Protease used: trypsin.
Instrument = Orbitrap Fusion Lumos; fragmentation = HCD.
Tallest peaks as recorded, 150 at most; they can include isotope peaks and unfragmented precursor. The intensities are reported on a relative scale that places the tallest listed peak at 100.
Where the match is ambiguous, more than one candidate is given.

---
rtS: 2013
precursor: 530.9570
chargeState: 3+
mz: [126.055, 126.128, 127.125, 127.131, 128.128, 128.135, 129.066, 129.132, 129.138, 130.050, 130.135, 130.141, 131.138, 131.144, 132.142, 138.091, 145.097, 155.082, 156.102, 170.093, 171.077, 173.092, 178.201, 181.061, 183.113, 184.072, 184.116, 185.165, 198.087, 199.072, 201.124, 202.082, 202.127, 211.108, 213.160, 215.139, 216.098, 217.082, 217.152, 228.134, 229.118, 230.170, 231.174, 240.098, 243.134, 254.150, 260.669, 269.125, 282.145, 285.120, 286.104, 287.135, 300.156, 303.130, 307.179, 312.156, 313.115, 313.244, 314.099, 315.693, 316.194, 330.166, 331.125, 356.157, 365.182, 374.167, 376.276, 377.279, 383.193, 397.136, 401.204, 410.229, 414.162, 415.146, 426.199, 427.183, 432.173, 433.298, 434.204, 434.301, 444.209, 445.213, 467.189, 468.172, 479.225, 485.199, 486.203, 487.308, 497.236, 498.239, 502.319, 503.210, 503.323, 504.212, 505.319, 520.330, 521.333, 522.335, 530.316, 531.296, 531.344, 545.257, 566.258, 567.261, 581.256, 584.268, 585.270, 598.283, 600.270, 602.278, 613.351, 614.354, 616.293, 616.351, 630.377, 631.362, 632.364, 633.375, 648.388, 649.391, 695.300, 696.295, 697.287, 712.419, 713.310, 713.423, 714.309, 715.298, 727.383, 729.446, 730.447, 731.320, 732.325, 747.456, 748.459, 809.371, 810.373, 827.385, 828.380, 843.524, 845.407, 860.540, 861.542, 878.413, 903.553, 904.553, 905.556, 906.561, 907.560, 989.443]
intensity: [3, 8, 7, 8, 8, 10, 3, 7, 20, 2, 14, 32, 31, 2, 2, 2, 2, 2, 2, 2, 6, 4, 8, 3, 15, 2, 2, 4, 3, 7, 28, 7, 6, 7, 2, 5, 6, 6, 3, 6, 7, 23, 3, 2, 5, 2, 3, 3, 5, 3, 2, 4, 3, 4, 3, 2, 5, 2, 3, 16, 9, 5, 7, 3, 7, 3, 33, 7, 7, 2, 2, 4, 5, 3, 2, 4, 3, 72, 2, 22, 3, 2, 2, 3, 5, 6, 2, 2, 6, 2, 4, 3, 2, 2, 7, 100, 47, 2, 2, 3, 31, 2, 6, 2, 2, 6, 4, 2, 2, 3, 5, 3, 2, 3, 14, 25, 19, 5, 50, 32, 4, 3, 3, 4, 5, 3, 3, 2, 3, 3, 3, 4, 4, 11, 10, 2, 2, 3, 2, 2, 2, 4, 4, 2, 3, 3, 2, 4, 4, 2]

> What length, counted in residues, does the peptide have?
Peptide length = 13 residues.

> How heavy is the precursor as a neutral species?
1589.849 Da; that is (m/z − 1.00728) times 3.

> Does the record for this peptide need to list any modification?
Yes. Modification entry: a TMT 6/10/11-plex tag on K13.

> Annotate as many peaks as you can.
376.28 [y1 +K(+229.16)], 433.30 [y2 +G], 217.15 [y2++], 520.33 [y3 +S], 260.67 [y3++], 648.39 [y4 +Q], 747.46 [y5 +V], 860.54 [y6 +L], 229.12 [b2 +EV], 300.16 [b3 +A], 401.20 [b4 +T], 602.28 [b6 +NS], 731.32 [b7 +E], 502.32 [y3-H2O], 630.38 [y4-H2O], 631.36 [y4-NH3], 315.69 [y4-H2O++], 729.45 [y5-H2O], 211.11 [b2-H2O], 282.15 [b3-H2O], 383.19 [b4-H2O], 497.24 [b5-H2O], 584.27 [b6-H2O], 713.31 [b7-H2O], 827.39 [b8-NH3], 201.12 [a2], 145.10 [int AT-CO], 155.08 [int AT-H2O], 173.09 [int AT], 184.07 [int NS-H2O], 185.17 [int LV-CO], 198.09 [int TN-H2O], 199.07 [int SE-H2O], 202.08 [int NS], 213.16 [int LV], 215.14 [int EL-CO], 216.10 [int TN], 217.08 [int SE], 228.13 [int VQ], 243.13 [int EL], 269.13 [int ATN-H2O], 285.12 [int TNS-H2O], 287.14 [int ATN], 303.13 [int TNS], 312.16 [int SEL-H2O], 313.12 [int NSE-H2O], 330.17 [int SEL], 331.13 [int NSE], 374.17 [int ATNS], 432.17 [int TNSE], 444.21 [int NSEL], 230.17 [intact tag], 126.13 [reporter ion], 127.13 [reporter ion], 127.13 [reporter ion], 128.13 [reporter ion], 128.14 [reporter ion], 129.13 [reporter ion], 129.14 [reporter ion], 130.14 [reporter ion], 130.14 [reporter ion], 131.14 [reporter ion], 131.14 [reporter ion], 132.14 [reporter ion 13C], 202.13 [a2 13C], 231.17 [intact tag 13C], 316.19 [y4-H2O++ 13C], 377.28 [y1 13C], 434.30 [y2 13C], 445.21 [int NSEL 13C], 498.24 [b5-H2O 13C], 503.32 [y3-H2O 13C], 521.33 [y3 13C], 522.34 [y3 13C2], 585.27 [b6-H2O 13C], 632.36 [y4-NH3 13C], 649.39 [y4 13C], 714.31 [b7-H2O 13C], 730.45 [y5-H2O 13C], 732.33 [b7 13C], 748.46 [y5 13C], 861.54 [y6 13C]

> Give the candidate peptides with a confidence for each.
EVATNSELVQSGK(+229.16) - 99%

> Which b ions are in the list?
b2, b3, b4, b6 and b7.

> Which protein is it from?
Keratin, type I cytoskeletal 14 (Krt14, Q61781), residues 322 to 334; it is shared, with other genes numbering 3.